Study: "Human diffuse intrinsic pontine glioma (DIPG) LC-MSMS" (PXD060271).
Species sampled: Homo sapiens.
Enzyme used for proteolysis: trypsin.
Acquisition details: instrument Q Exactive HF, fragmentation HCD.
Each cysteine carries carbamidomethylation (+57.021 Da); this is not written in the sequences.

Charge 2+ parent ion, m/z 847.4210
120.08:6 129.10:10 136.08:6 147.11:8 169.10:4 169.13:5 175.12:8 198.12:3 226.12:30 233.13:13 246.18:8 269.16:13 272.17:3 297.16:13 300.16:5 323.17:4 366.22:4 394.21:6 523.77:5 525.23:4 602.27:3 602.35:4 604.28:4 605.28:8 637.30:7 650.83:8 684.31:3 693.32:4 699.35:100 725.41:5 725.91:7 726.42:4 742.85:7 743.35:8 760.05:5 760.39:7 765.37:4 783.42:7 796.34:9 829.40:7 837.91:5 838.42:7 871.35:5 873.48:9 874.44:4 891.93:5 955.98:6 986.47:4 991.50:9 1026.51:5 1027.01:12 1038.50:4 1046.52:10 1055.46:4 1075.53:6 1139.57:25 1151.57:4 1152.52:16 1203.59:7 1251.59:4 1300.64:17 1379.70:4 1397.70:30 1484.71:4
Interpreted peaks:
699.35,y14++
1397.70,y14+
226.12,b3+
1300.64,y13+
269.16,a4+
297.16,b4+
129.10,y1-H2O+
873.48,y8+
246.18,y2+
147.11,y1+
650.83,y13++
1203.59,y12+
838.42,precursor-H2O++
394.21,b5+
1075.53,y10+
525.23,internal PPGASD
366.22,a5+
1379.70,y14-H2O+
169.10,internal PA
602.35,y5+
323.17,internal GPAP
198.12,a3+
Interpretation: AGPAPPGASDGVDIQDVK (prob. 0.99)
Molecular formula: C72H116N20O27 | Monoisotopic mass: 1692.8319 Da | Mass error: -2.6 ppm | Protein: Probable ATP-dependent RNA helicase DHX34 (DHX34, Q14147) | Location: 755-772 | Taxon: Homo sapiens | Observed mass: 1692.827 Da